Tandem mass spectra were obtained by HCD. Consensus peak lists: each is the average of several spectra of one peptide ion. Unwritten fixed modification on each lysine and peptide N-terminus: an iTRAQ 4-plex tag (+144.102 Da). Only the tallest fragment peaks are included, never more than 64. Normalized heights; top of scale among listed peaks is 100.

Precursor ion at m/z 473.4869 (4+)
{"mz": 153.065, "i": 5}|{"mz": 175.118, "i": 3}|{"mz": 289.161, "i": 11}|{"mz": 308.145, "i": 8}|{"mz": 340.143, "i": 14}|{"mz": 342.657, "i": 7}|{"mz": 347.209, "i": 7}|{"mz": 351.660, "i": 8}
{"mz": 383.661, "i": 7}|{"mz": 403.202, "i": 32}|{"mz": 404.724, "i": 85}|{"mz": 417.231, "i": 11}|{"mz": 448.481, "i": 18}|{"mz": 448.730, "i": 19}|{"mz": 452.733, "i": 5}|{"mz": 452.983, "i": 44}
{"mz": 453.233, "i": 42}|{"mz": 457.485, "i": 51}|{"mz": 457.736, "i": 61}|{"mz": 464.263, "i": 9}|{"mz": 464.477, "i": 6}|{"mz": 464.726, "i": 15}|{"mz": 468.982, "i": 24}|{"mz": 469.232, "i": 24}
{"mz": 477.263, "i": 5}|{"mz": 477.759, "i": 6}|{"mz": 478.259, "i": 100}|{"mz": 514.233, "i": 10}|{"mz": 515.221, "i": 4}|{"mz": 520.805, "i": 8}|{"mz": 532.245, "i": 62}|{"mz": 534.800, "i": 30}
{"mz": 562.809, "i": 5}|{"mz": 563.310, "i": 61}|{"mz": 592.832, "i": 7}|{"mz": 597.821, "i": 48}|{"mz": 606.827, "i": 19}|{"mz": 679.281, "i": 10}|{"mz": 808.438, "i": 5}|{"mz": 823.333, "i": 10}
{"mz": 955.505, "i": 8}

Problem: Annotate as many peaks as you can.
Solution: 175.12 y1, 289.16 y2, 403.20 y3, 532.25 y4, 679.28 y5, 340.14 y5++, 383.66 y6++, 823.33 y7, 347.21 b3++, 808.44 b4, 404.72 b4++, 955.51 b5, 478.26 b5++, 534.80 b6++, 563.31 b7++, 606.83 b8++, 514.23 y4-H2O, 515.22 y4-NH3, 308.15 y5-CH4SO++, 351.66 y6-CH4SO++, 597.82 b8-H2O++, 457.49 precursor-CH4SO++++, 468.98 precursor-H2O++++, 469.23 precursor-NH3++++, 457.74 precursor-CH4SO++++ isotope

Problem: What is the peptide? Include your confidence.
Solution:
* KFEDFLGSM(ox)ENNR, probability 99%

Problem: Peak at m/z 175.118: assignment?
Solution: The ion y1 accounts for m/z 175.118: the last residue (R), charge 1+.